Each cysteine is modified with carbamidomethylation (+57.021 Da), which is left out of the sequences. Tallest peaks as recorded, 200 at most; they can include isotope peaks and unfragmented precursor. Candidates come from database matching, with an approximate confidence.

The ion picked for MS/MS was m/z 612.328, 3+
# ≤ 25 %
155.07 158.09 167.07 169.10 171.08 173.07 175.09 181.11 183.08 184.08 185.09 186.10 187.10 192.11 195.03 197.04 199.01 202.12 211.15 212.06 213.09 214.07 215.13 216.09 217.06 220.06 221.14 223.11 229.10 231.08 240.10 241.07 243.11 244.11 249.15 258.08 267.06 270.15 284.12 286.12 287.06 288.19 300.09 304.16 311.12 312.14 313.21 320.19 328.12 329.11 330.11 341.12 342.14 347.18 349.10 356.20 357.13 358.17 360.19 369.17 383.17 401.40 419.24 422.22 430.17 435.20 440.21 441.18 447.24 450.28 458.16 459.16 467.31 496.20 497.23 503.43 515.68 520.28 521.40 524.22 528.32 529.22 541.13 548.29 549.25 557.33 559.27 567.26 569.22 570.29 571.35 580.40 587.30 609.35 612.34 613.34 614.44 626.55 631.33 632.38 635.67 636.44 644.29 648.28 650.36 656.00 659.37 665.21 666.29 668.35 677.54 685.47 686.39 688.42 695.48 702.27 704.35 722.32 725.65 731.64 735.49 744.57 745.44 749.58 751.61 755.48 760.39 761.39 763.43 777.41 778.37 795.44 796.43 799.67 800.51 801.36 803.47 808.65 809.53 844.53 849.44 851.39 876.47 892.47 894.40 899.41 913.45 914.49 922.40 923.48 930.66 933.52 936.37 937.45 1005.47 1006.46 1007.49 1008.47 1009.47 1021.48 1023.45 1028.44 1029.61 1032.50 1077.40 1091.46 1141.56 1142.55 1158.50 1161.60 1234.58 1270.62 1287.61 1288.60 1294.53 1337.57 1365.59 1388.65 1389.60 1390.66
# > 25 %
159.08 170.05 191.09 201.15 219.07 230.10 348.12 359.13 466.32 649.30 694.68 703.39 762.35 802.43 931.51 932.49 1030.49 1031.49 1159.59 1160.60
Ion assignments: 155.07 y1 +K(+8.01), 270.15 y2 +D, 369.17 y3 +V, 185.09 y3++, 632.38 y5 +R(+10.01)P, 703.39 y6 +A, 802.43 y7 +V, 931.51 y8 +E, 1030.49 y9 +V, 515.68 y9++, 1159.59 y10 +E, 580.40 y10++, 1287.61 y11 +Q, 644.29 y11++, 1388.65 y12 +T, 744.57 y13++ +V, 844.53 y15++ +AE, 219.07 b2 +FA, 348.12 b3 +E, 447.24 b4 +V, 548.29 b5 +T, 201.15 b2-H2O, 330.11 b3-H2O, 191.09 a2, 419.24 a4, 520.28 a5, 648.28 a6, 466.32 y4 or y8++, 704.35 y6 M+1, 803.47 y7 M+1, 932.49 y8 M+1, 1031.49 y9 M+1, 1160.60 y10 M+1, 1288.60 y11 M+1, 1389.60 y12 M+1
Peptide: FAEVTQEVEVAR(+10.01)PVDK(+8.01)
Certainty: 99%
Formula: C68[13C]12H129N15[15N]6O27
Calculated monoisotopic mass: 1833.9591 Da
Matched intensity: 36%
Cleavages seen: 14 of 15
Source protein: Kinesin-like protein KIF23 (KIF23, Q02241)
Taxon: Homo sapiens
Neutral mass: 1833.962 Da

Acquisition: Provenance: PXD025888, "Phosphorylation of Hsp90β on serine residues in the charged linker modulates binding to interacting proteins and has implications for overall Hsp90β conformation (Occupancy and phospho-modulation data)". Sample from Homo sapiens. Recorded on Orbitrap Fusion. Low-resolution MS/MS; allow 0.5 m/z on fragment masses.